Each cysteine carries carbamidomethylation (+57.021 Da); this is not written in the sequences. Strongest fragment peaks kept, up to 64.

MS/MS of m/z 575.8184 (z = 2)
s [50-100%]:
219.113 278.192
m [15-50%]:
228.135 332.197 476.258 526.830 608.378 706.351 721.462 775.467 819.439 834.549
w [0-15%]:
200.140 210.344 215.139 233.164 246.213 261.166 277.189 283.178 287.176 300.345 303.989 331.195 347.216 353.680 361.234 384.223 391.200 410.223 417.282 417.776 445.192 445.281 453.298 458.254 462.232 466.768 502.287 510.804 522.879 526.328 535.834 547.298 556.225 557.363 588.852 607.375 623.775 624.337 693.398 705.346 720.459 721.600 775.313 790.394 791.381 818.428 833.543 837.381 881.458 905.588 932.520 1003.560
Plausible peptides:
1) FAILK[+4.0251]ES[+79.9663]PR[+6.0201]: very high, 99%
Mods: a SILAC label on K5, phosphorylation on S7 and a heavy SILAC label on R9 | Chemical formula: C43[13C]6H78[2H]4N13O16P | Theoretical neutral mass: 1149.6192 Da | Precursor mass error: +2.6 ppm | Share of listed intensity explained: 72% | Bond coverage: 6 of 8 | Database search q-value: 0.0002 | Protein: Rho GTPase-activating protein 21 (ARHGAP21, Q5T5U3) | Position in protein: 1521-1529 | Species: Homo sapiens | Precursor neutral mass: 1149.622 Da | Order taken from the database: K5-E6, P8-R9
Annotation: 278.19 y2, 445.19 y3, 706.35 y5, 353.68 y5^2+, 819.44 y6, 410.22 y6^2+, 932.52 y7, 466.77 y7^2+, 1003.56 y8, 502.29 y8^2+, 219.11 b2, 332.20 b3, 445.28 b4, 261.17 y2-17, 347.22 y3-98, 476.26 y4-98, 556.23 y4-18, 608.38 y5-98, 721.46 y6-98, 361.23 y6-98^2+, 834.55 y7-98, 417.78 y7-98^2+, 458.25 y7-17^2+, 905.59 y8-98, 453.30 y8-98^2+, 775.47 b7-98, 526.83 p-98^2+, 246.21 internal LK[+4.0251]

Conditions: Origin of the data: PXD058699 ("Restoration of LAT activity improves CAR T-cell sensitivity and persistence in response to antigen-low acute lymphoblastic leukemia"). Material from Homo sapiens was analysed. Sample details: strain: Jurkat (CD22BBz CAR clone) co-incubated with NALM6; material: cells; time: 15 min co-incubation; extract: phosphopeptides (TiO2 and Fe-NTA enrichment); fraction: high pH fraction 11. Digestion of the proteins employed trypsin. Mass spectrometer: Q Exactive HF-X. Fragmentation method: HCD.